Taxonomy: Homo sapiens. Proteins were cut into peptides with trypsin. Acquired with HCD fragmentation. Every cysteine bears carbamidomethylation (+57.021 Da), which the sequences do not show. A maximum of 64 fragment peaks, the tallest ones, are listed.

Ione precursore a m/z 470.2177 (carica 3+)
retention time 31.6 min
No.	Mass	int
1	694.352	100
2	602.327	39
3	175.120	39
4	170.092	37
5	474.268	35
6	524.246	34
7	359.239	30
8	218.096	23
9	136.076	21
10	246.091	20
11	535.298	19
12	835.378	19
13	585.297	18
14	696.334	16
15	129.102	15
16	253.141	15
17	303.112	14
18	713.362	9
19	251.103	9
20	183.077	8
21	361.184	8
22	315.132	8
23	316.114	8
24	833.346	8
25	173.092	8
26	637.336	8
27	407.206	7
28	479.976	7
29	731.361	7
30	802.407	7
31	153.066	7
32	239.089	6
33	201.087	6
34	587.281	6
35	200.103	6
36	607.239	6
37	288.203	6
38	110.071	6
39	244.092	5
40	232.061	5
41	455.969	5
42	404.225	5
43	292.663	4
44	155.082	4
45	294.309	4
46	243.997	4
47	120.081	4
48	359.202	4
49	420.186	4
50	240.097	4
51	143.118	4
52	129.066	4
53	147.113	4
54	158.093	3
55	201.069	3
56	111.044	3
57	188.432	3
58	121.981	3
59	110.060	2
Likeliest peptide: AQDYQ(deam)AEQDALR
Posterior probability: 75%
Next best: AQ(deam)DYQAEQDALR (prob. 25%)
The peaks do not settle the modification site.
From protein: Cilia- and flagella-associated protein 45 (CFAP45, Q9UL16); Residues: 379-390; Neutral mass: 1407.631 Da
Peaks accounted for for the leading candidate: {"602.327": "y5", "175.120": "y1", "474.268": "y4", "359.239": "y3", "136.076": "Imm-Y", "585.297": "y5-NH3", "713.362": "y6-H2O", "183.077": "b2-NH3", "315.132": "b3", "731.361": "y6", "802.407": "y7", "200.103": "b2", "607.239": "b5", "288.203": "y2", "292.663": "y5-H2O(2+)", "158.093": "y1-NH3"}